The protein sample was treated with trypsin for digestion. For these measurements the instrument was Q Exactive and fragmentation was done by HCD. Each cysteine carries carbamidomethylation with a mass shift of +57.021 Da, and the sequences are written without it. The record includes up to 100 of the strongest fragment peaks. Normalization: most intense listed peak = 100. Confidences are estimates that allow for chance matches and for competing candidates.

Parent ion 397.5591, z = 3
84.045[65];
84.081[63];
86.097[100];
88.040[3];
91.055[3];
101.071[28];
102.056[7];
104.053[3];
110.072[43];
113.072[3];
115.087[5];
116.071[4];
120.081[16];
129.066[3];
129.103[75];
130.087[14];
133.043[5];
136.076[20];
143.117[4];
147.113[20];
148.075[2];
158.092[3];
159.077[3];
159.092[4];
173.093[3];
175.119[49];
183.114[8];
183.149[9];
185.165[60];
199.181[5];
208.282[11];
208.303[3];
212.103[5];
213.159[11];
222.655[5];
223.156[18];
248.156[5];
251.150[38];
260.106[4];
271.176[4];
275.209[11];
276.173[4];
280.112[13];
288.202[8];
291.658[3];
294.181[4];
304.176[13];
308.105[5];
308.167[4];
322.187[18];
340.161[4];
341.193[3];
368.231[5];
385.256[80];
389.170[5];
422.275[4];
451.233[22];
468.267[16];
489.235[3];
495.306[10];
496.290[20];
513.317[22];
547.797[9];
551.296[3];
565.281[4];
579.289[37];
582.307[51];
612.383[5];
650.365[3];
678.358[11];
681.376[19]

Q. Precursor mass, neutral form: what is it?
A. 1189.655 Da, from (m/z − 1.00728) × 3.

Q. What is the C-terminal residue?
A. R, arginine.

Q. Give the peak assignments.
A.
175.119: y1
288.202: y2
385.256: y3
513.317: y4
612.383: y5
251.150: b2
322.187: b3
451.233: b4
579.289: b5
678.358: b6
158.092: y1-NH3
271.176: y2-NH3
368.231: y3-NH3
495.306: y4-H2O
496.290: y4-NH3
304.176: b3-H2O
223.156: a2
551.296: a5
650.365: a6
84.045: imm. E-H2O
86.097: imm. L/I
101.071: imm. Q
102.056: imm. E
110.072: imm. H

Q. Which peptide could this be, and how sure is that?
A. HLAEQVQPLR
Est. probability: 0.99
Not ruled out: none found

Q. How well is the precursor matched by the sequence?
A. By calculation the m/z is 397.5595, which means an error of -1.1 ppm.

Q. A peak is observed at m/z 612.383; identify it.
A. You are looking at y5 at m/z 612.383, which corresponds to the last 5 residues (VQPLR), charge 1+.

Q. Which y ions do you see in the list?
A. y1, y2, y3, y4 and y5.